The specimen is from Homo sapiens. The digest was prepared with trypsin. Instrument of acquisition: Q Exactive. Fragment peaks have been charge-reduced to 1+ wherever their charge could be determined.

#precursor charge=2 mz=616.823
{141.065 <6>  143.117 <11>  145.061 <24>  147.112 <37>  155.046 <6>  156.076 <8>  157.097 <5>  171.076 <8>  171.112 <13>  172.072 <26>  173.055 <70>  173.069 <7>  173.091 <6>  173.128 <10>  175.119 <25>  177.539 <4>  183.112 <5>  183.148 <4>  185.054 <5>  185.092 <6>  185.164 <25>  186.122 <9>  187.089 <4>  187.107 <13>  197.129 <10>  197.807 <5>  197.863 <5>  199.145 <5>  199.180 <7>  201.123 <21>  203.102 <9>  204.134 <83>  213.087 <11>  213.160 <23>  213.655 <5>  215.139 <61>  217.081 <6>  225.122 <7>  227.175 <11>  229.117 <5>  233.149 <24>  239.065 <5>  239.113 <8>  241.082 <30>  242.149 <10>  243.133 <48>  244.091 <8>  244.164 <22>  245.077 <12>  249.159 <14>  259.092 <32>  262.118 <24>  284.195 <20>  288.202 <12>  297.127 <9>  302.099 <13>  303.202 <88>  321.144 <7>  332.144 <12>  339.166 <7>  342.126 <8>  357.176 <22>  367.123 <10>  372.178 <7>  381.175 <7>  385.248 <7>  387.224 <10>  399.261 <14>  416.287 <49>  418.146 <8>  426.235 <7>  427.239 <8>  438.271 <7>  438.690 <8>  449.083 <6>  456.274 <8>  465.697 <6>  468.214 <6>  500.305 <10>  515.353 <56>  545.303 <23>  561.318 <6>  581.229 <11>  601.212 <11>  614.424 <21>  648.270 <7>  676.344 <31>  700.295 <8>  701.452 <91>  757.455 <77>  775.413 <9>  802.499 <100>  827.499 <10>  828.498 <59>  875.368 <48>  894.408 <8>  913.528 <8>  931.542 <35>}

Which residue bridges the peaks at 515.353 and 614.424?
The interval measures 99.071 and matches valine (V), residue mass 99.068.

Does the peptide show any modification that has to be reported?
No modifications to list.

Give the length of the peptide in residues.
12 residues.

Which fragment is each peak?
{"y1 +K": 147.112, "y2 +G": 204.134, "y3 +V": 303.202, "y4 +I": 416.287, "y5 +V": 515.353, "y6 +V": 614.424, "y7 +S": 701.452, "y8 +T": 802.499, "y9 +E": 931.542, "b2 +GD": 173.055, "b3 +E": 302.099, "y2-H2O": 186.122, "y2-NH3": 187.107, "y4-NH3": 399.261, "y9-H2O": 913.528, "b2-H2O": 155.046, "b6-H2O": 601.212, "a2": 145.061, "internal-TSVV": 387.224}

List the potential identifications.
GDEETSVVIVGK
Probability: 0.99

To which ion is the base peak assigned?
The peak at m/z 802.499 is the ion y8, which here means the last 8 residues (TSVVIVGK), charge 1+.

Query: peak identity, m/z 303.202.
m/z 303.202: y3, the last 3 residues (VGK), charge 1+.

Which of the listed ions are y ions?
y1, y2, y3, y4, y5, y6, y7, y8 and y9.

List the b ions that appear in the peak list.
b2 and b3.